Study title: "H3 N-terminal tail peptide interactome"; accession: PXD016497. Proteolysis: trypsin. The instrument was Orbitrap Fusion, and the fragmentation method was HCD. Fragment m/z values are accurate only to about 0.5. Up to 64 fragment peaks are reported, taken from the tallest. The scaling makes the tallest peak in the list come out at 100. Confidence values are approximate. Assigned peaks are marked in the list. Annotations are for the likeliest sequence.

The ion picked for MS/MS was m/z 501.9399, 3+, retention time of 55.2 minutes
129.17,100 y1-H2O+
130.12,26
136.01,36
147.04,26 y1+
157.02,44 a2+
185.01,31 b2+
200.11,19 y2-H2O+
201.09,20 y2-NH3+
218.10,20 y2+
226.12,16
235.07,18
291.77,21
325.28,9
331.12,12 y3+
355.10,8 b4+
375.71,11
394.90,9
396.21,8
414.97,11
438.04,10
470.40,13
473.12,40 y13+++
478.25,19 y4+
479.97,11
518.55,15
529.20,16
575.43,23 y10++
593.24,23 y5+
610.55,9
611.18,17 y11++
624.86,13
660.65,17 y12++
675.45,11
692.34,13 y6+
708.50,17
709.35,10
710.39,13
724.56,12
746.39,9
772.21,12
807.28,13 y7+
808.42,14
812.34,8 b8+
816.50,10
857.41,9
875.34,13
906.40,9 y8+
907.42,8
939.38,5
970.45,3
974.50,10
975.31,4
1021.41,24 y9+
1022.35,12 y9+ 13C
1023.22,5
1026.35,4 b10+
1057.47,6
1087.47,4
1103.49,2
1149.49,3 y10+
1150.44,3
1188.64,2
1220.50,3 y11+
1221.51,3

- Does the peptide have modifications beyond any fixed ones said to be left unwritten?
  The answer is no.

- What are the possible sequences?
  SPVAKDVDVDFLAK
How sure: 99%
Lower-ranked matches: none in contention

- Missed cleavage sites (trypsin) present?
  Cleavage was missed after K5, for a total of 1.